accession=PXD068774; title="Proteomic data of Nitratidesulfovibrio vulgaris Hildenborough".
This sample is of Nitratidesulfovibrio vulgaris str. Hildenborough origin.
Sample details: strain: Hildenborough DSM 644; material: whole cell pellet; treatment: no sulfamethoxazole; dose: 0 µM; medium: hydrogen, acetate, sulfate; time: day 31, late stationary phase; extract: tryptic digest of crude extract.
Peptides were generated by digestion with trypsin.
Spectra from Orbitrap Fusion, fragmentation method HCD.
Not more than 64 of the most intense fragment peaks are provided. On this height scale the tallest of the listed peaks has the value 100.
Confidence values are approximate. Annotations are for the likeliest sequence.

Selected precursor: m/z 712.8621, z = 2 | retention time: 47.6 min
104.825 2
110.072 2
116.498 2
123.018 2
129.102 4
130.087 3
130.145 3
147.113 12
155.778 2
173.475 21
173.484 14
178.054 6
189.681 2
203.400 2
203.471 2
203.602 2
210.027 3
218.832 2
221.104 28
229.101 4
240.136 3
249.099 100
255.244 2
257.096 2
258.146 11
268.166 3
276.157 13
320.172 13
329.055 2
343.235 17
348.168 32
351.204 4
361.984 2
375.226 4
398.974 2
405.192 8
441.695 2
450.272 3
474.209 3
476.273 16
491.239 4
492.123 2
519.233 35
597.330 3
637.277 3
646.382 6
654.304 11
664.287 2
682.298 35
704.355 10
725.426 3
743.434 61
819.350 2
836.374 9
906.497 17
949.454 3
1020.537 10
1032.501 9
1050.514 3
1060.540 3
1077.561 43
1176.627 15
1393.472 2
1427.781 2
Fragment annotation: {"y1": 147.113, "y2": 276.157, "y3": 375.226, "y4": 476.273, "y6": 646.382, "y7": 743.434, "y8": 906.497, "y9": 1020.537, "y10": 1077.561, "y11": 1176.627, "b2": 249.099, "b3": 348.168, "b4": 405.192, "b5": 519.233, "b6": 682.298, "b8": 836.374, "b9": 949.454, "b10": 1050.514, "y1-18": 129.102, "y1-17": 130.087, "y2-18": 258.146, "y7-18": 725.426, "y10-17": 1060.540, "b6-18": 664.287, "b8-17": 819.350, "b10-18": 1032.501, "a2": 221.104, "a3": 320.172, "a5": 491.239, "a6": 654.304, "prec-17^2+": 704.355, "PGI internal": 268.166, "PGITVE internal": 597.330, "imm. H": 110.072}
Peptide: [-17.0265]-QHVGNYPGITVEK [99%]
Modifications: cyclisation to pyroglutamate on the N-terminus; Formula: C64H97N17O20; Source protein: Ferrous iron transport protein B (feoB, Q728N2); Species: Nitratidesulfovibrio vulgaris; Stretches of unproven order: Q1-H2